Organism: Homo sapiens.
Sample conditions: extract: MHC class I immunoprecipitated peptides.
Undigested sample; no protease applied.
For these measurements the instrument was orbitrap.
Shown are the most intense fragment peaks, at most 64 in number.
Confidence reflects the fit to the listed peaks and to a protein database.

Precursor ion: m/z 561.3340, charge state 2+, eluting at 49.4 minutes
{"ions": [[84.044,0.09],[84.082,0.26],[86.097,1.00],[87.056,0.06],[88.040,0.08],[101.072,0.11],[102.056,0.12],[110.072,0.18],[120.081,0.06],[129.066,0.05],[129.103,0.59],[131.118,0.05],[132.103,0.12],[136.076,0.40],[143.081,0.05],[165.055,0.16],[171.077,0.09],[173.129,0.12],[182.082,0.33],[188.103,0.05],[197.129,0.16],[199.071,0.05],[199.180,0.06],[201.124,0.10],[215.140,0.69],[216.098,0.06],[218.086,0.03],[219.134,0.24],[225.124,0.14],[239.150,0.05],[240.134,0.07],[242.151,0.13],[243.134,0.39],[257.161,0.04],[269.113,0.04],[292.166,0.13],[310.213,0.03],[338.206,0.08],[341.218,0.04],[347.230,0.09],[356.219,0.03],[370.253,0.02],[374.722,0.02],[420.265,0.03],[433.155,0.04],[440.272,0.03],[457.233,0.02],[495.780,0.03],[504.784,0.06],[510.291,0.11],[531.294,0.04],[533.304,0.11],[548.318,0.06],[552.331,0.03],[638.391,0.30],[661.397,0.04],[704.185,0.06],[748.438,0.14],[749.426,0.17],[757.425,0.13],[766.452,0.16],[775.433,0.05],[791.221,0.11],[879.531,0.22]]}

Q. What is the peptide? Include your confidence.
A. ELLQKYKSL - confident, 99%

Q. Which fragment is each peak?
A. 84.044 immonium E-H2O; 84.082 immonium K-NH3; 86.097 immonium L/I; 101.072 immonium Q; 102.056 a1; 132.103 y1; 136.076 immonium Y; 201.124 y2-H2O; 215.140 a2; 219.134 y2; 225.124 b2-H2O; 242.151 int. LQ; 243.134 b2; 257.161 int. QK; 292.166 int. KY; 338.206 b3-H2O; 347.230 y3; 356.219 b3; 374.722 y6-H2O²⁺; 420.265 int. KYK; 440.272 y7²⁺; 495.780 b8²⁺; 510.291 y4; 548.318 int. QKYK; 552.331 prec-H2O²⁺; 638.391 y5; 748.438 y6-H2O; 749.426 y6-NH3; 757.425 b6-H2O; 766.452 y6; 775.433 b6; 879.531 y7

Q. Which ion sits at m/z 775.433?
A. The peak at m/z 775.433 is b6: the first 6 residues (ELLQKY), charge 1+.

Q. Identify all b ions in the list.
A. b2, b3, b6 and b8.

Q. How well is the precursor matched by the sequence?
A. A theoretical m/z of 561.3319 puts the error at +3.8 ppm.

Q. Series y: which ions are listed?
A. y1, y2, y3, y4, y5, y6 and y7.